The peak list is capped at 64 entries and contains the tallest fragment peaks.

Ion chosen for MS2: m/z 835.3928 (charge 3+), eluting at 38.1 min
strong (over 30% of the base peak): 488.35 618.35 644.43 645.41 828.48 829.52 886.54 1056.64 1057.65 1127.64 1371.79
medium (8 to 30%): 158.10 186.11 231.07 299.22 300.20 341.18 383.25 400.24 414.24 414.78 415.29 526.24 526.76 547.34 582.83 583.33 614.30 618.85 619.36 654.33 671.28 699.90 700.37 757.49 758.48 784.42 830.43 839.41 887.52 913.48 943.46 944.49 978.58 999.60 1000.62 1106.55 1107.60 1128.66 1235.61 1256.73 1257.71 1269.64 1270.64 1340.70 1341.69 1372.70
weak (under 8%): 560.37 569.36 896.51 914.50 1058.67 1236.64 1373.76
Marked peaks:
  488.35 y4
  828.48 y7 +PNE
  414.78 y7(2+)
  943.46 y8 +D
  1106.55 y9 +Y
  1269.64 y10 +Y
  1340.70 y11 +A
  671.28 y11(2+)
  231.07 b2 +DD
  526.24 b9(2+)
  582.83 b10(2+) +L
  1235.61 b11 +A
  618.35 b11(2+)
  699.90 b12(2+) +Y
  829.52 y7 iso1
  1107.60 y9 iso1
  1236.64 b11 iso1
  1270.64 y10 iso1
Sequence: DDANFLHHTLAYYDPNEPIMK 99%
Molecular formula: C113H162N28O35S; Theoretical neutral mass: 2503.1478 Da; Share of listed intensity explained: 29%; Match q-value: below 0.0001; Taxon: Nitrosopumilus maritimus; Precursor neutral mass: 2503.157 Da; Residues whose order the peaks leave open: A3-T9, P15-E17, P18-K21

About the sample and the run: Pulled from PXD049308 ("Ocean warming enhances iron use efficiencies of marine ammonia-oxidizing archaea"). Sample source (organism): Nitrosopumilus maritimus SCM1. The sample: strain: SCM1; material: whole cells; medium: trace metal clean medium with 1 mM ammonia. Enzyme used for proteolysis: trypsin. Recorded on Orbitrap Fusion. MS2 resolution: low (0.5 m/z tolerance).